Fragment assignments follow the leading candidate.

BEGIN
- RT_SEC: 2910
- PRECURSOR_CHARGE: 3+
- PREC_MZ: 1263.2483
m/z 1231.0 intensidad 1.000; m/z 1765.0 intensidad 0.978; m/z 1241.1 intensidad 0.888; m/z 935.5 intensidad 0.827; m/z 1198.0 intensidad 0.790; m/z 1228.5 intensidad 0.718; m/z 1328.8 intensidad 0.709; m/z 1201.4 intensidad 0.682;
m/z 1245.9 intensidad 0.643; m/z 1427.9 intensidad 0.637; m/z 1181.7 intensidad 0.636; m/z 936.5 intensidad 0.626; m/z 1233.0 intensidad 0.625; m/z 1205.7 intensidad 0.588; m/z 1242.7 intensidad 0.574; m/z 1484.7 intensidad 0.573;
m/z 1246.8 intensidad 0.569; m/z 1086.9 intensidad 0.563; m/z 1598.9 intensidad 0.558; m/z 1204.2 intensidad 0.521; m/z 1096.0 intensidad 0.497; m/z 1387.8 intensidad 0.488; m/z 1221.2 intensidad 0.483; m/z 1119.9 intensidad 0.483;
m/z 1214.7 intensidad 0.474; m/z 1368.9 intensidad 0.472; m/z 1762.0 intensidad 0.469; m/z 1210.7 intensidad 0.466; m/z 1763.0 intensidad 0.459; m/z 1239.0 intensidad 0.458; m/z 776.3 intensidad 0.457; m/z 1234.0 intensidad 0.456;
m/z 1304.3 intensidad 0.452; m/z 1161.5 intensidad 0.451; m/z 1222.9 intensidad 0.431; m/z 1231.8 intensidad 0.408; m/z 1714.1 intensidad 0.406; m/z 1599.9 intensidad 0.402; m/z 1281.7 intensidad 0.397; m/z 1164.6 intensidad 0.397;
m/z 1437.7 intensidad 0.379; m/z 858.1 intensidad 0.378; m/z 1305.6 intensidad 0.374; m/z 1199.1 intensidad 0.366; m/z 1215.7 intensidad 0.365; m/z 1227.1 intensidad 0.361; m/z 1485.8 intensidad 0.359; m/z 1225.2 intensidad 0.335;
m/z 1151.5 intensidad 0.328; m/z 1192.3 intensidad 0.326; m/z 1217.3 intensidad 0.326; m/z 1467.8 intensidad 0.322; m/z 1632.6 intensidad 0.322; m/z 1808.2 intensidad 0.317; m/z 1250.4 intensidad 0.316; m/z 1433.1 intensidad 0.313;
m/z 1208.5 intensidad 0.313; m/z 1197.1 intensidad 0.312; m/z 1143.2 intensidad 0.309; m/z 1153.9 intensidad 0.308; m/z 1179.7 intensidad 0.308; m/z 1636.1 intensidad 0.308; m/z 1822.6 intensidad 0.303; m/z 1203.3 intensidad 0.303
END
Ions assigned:
mz,ion
1181.7,y9+
1328.8,y10+
1484.7,y12+
1598.9,y13+
1762.0,y14+
1119.9,y18++
1201.4,y19++
935.5,b7+
1387.8,b11+
776.3,b12++
1714.1,b13+
1096.0,b17++
1231.0,b20++
1304.3,b21++
1433.1,b23++
936.5,b7+ 13C
1485.8,y12+ 13C
1763.0,y14+ 13C
Proposed peptide: RHPYFYAPELLYYANKYNGVFQEC(+57.02)C(+71.04)QAEDK (prob. 35%)

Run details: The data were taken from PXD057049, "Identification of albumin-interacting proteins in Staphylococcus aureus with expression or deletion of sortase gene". The sample was prepared from Staphylococcus aureus. The digestion used trypsin. Recorded with CID fragmentation (instrument: LTQ Orbitrap Elite). Expect fragment mass errors of up to 0.5 m/z.